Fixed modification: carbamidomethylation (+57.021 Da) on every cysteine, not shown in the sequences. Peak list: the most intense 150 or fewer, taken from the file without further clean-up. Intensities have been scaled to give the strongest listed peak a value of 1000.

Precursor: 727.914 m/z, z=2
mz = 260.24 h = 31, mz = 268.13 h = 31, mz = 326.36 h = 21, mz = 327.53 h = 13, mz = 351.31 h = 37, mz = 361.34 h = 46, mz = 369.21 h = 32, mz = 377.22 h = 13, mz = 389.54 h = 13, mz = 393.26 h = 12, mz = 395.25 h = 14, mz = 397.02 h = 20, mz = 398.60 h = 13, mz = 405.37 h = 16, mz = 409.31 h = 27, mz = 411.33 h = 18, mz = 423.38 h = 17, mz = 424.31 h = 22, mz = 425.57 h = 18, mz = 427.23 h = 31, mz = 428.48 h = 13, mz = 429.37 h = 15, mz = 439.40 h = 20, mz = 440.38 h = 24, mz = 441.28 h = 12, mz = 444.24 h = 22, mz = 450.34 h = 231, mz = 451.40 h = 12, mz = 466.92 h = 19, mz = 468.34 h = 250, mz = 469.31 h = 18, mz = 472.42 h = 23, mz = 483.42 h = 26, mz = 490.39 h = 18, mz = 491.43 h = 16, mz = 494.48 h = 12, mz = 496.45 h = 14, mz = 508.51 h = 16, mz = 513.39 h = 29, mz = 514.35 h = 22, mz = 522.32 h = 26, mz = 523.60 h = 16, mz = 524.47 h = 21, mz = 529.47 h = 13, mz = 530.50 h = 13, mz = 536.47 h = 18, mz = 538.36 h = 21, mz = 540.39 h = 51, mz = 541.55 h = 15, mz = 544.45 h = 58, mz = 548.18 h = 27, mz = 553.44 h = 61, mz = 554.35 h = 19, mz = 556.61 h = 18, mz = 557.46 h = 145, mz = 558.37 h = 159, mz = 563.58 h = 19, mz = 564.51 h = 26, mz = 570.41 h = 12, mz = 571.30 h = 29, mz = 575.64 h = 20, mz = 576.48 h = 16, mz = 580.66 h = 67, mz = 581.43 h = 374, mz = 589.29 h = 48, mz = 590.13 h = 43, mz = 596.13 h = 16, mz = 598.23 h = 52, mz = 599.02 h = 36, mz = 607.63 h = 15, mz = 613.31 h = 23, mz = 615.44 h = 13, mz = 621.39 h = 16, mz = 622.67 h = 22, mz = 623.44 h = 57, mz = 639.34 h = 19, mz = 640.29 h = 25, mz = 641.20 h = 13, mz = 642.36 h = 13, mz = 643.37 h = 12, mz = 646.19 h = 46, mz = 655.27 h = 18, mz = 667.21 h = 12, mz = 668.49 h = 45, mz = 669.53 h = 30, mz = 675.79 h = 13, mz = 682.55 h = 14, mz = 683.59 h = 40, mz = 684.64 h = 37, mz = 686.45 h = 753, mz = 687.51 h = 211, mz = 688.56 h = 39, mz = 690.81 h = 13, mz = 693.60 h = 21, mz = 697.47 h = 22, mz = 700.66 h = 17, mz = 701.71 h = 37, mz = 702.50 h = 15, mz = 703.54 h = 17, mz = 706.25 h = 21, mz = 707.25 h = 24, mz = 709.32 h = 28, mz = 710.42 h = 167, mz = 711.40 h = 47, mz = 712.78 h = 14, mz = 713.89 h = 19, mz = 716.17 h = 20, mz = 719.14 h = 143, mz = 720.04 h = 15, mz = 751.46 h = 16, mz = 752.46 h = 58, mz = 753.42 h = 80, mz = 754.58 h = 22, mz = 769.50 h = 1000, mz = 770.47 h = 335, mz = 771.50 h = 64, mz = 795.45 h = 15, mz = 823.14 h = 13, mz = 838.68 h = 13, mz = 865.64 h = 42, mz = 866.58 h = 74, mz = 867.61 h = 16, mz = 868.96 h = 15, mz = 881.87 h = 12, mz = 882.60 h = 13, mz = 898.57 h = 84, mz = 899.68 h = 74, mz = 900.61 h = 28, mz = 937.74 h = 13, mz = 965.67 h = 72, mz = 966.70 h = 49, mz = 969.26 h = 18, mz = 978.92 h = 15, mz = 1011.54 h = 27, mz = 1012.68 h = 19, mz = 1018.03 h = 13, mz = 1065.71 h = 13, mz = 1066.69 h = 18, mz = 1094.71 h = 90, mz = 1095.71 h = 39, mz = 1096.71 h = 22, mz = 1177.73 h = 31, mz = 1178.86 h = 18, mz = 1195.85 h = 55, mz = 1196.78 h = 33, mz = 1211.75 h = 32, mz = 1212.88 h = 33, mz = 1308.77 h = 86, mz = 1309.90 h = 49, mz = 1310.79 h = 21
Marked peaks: 260.24 (y2); 361.34 (y3); 472.42 (y4-H2O); 540.39 (b5-NH3); 541.55 (b5-NH3 M+1); 557.46 (b5); 668.49 (y6-H2O); 686.45 (y6); 687.51 (y6 M+1); 719.14 (precursor-H2O^2); 752.46 (b7-NH3); 769.50 (b7); 770.47 (b7 M+1); 866.58 (b8); 867.61 (b8 M+1); 898.57 (y8); 965.67 (b9); 966.70 (b9 M+1); 1094.71 (b10); 1095.71 (b10 M+1); 1177.73 (b11-H2O); 1178.86 (b11-H2O M+1); 1195.85 (b11); 1196.78 (b11 M+1); 1211.75 (y11); 1308.77 (b12); 1309.90 (b12 M+1)
Peptide matches:
1. SRSLLPDPVETLK [very high]
Modifications: none
Chemical formula: C64H111N17O21
Theoretical neutral mass: 1453.8140 Da
Intensity explained: 47%
Cleavages seen: 8 of 12
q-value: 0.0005
Source protein: Thiazole synthase (thiG, O31618)
Protein positions: 105-117
Species: Bacillus subtilis
Precursor neutral mass: 1453.813 Da
Peptide ends: one end was not made by the enzyme
Residues whose order the peaks leave open: S1-R2, S3-L5, P6-D7

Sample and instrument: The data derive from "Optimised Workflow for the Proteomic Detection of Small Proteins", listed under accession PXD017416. Taxon: Bacillus subtilis subsp. subtilis str. 168. Digest: trypsin. Fragment ions were generated by CID. Fragments were measured at unit resolution, so match them within 0.5 m/z.